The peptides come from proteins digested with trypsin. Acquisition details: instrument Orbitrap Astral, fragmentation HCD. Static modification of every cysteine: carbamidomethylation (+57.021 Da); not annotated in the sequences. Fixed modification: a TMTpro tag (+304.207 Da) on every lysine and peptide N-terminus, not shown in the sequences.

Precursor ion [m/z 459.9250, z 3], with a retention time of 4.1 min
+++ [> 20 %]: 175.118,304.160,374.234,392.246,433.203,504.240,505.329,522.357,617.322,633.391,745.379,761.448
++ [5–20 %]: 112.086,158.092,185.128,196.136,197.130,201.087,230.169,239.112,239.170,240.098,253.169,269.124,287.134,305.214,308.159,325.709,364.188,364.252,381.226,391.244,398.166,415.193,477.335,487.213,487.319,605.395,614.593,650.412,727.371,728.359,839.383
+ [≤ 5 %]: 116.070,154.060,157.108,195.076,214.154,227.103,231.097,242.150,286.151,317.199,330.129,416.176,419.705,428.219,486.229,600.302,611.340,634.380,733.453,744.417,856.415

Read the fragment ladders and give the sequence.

The precursor's neutral mass is 1376.753 Da, given m/z 459.9250 and charge 3+.

y ions: C-terminus first, starting mass water plus a proton (19.018):
y1 175.118: +156.100 = R
y2 304.160: +129.042 = E
y3 433.203: +129.043 = E
y4 504.240: +71.037 = A
y5 617.322: +113.082 = L/I
y6 745.379: +128.057 = Q
Delta mass, final y ion to intact peptide (MH+): 632.38 = a gap (residues unknown)

b series, N-terminal end first, starting from the mass of a proton (1.007):
b1 392.246: +391.239 = S with the terminal +304.21
b2 505.329: +113.083 = L/I
b3 633.391: +128.062 = Q
b4 761.448: +128.057 = Q

The peptide assignment is SLQQLAEER, for which the calculated mass is 1376.758 Da. The ladders do not distinguish L from I.

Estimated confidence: 99%
Peak assignments: 175.118: y1+ | 304.160: y2+ | 433.203: y3+ | 504.240: y4+ | 617.322: y5+ | 745.379: y6+ | 392.246: b1+ | 505.329: b2+ | 633.391: b3+ | 761.448: b4+ | 157.108: y1-H2O+ | 158.092: y1-NH3+ | 286.151: y2-H2O+ | 287.134: y2-NH3+ | 415.193: y3-H2O+ | 416.176: y3-NH3+ | 486.229: y4-H2O+ | 487.213: y4-NH3+ | 600.302: y5-NH3+ | 727.371: y6-H2O+ | 728.359: y6-NH3+ | 364.188: y6-H2O++ | 856.415: y7-NH3+ | 428.219: y7-H2O++ | 487.319: b2-H2O+ | 744.417: b4-NH3+ | 364.252: a1+ | 477.335: a2+ | 605.395: a3+ | 733.453: a4+ | 185.128: internal-LA | 201.087: internal-AE | 214.154: internal-LQ-CO | 242.150: internal-LQ | 330.129: internal-AEE | 112.086: R-NH3 immonium | 305.214: cleaved tag